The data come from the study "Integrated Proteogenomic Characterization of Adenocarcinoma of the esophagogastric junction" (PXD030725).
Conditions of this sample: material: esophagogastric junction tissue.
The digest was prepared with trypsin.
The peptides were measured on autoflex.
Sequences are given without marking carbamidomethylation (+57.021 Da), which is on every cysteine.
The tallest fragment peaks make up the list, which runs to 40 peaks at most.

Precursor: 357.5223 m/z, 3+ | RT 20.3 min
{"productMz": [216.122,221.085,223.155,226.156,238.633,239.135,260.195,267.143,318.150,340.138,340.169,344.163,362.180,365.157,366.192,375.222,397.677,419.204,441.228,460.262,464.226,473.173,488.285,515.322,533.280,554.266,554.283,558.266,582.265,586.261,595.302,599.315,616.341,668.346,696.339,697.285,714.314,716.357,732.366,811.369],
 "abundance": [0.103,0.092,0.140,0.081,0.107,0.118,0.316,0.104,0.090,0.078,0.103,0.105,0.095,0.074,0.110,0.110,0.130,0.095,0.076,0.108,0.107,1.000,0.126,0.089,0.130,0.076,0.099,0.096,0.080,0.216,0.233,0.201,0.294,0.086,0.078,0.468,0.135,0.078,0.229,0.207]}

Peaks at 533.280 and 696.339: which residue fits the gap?
Subtraction gives 163.059, which matches the residue mass of tyrosine (Y) (163.063).

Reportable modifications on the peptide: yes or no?
No.

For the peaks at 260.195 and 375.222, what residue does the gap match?
Measured gap 115.027 versus residue mass 115.027: a match to aspartate (D).

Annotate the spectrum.
ion	m/z
y_2 +LK	260.195
y_3 +D	375.222
y_5 +GY	595.302
y_6 +H	732.366
b_4(2+)	238.633
b_5 +G	533.280
b_5(2+)	267.143
b_6 +Y	696.339
b_7 +D	811.369
b_7-NH3(2+)	397.677
a_6	668.346
HGYD internal	473.173

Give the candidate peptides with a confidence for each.
PQIHGYDLK
Est. probability: 95%

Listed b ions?
b4, b5, b6 and b7.